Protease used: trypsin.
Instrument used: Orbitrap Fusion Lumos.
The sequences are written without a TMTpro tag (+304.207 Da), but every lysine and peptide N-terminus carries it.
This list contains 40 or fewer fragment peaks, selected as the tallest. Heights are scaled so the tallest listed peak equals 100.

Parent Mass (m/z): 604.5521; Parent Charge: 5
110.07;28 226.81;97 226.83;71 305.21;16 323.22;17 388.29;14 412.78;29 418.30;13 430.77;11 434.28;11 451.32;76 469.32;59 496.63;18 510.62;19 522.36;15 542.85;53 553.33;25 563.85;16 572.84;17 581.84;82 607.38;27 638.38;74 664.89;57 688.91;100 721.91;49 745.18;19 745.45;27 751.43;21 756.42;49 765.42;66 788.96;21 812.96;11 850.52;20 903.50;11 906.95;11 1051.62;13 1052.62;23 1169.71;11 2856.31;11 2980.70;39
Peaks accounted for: 434.28 [y7^2+] | 553.33 [y9^2+ +HT] | 581.84 [y10^2+ +G] | 638.38 [y11^2+ +I] | 688.91 [y12^2+ +T] | 745.45 [y13^2+ +L] | 788.96 [y14^2+ +S] | 903.50 [y16^2+ +DN] | 412.78 [b2^2+ +SK] | 469.32 [b3^2+ +I] | 542.85 [b4^2+ +F] | 607.38 [b5^2+ +E] | 664.89 [b6^2+ +D] | 721.91 [b7^2+ +N] | 765.42 [b8^2+ +S] | 850.52 [y7-17] | 572.84 [y10-18^2+] | 756.42 [b8-18^2+] | 812.96 [b9-18^2+] | 110.07 [imm. H] | 305.21 [tag ion]
Putative IDs:
1. SKIFEDNSLTIGHTPLVRLNR - near certain
Modifications: only the fixed ones; Theoretical neutral mass: 3017.7271 Da; Precursor error: -1.0 ppm; Bond coverage: 12 of 20; Neutral mass: 3017.724 Da; Order not fixed by the main ion series: S1-K2, H13-T14, P15-R21